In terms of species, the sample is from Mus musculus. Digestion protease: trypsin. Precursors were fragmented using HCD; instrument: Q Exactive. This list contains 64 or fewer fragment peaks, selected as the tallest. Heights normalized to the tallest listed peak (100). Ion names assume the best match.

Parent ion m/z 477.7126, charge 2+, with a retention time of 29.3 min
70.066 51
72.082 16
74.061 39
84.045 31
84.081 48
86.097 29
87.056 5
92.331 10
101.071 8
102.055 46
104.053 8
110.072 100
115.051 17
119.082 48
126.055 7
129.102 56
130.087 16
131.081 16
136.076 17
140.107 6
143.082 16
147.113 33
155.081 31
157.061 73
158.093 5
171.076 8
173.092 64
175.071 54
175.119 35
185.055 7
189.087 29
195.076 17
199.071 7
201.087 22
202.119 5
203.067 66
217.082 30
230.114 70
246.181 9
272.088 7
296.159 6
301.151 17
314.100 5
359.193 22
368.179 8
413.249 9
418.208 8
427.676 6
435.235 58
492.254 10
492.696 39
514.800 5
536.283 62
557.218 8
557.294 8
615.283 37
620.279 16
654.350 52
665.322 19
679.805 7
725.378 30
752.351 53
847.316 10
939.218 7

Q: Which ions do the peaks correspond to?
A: y1 +R 175.12 | y3 +PY 435.24 | y4 +T 536.28 | y5 +E 665.32 | y6 +S 752.35 | b2 +SD 203.07 | y1-NH3 158.09 | y3-NH3 418.21 | b2-H2O 185.06 | b3-H2O 272.09 | a2 175.07 | imm. P 70.07 | imm. T 74.06 | imm. E-H2O 84.05 | imm. E 102.06 | imm. Y 136.08

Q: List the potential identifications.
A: SDSETPYR
Certainty: firm, 99%
Not ruled out: none